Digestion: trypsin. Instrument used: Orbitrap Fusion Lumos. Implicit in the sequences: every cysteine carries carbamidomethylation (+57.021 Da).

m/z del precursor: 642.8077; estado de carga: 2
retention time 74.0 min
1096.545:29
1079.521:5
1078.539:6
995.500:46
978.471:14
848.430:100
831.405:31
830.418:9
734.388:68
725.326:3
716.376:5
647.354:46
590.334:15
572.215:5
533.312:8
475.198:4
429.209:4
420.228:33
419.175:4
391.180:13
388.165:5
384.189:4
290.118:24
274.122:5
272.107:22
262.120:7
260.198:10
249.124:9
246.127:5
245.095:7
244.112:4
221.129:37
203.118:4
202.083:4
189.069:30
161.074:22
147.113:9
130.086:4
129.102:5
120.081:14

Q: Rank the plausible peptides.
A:
1) GMTFNSGGLCIK, probability 99%

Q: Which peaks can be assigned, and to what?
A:
120.081  imm F
129.102  y1-H2O
130.086  y1-NH3
147.113  y1
161.074  a2
189.069  b2
202.083  int. NS
221.129  int. TF-CO
246.127  int. LC-CO
249.124  int. TF
260.198  y2
262.120  a3
272.107  b3-H2O
274.122  int. LC
290.118  b3
388.165  int. GGLC
419.175  b4-H2O
420.228  y3
533.312  y4
590.334  y5
647.354  y6
716.376  y7-H2O
734.388  y7
830.418  y8-H2O
831.405  y8-NH3
848.430  y8
978.471  y9-NH3
995.500  y9
1078.539  y10-H2O
1079.521  y10-NH3
1096.545  y10

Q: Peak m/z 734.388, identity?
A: That peak, m/z 734.388, is y7: the last 7 residues (SGGLCIK), charge 1+.

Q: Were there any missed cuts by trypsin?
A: The peptide contains none.

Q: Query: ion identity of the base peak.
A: The peak at m/z 848.430 is y8: the last 8 residues (NSGGLCIK), charge 1+.

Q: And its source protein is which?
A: Cytosol aminopeptidase domain-containing protein (g.36720, A0A1B6EUW7, Cuerna arida), residues 114 to 125; number of other genes with the same peptide: 1.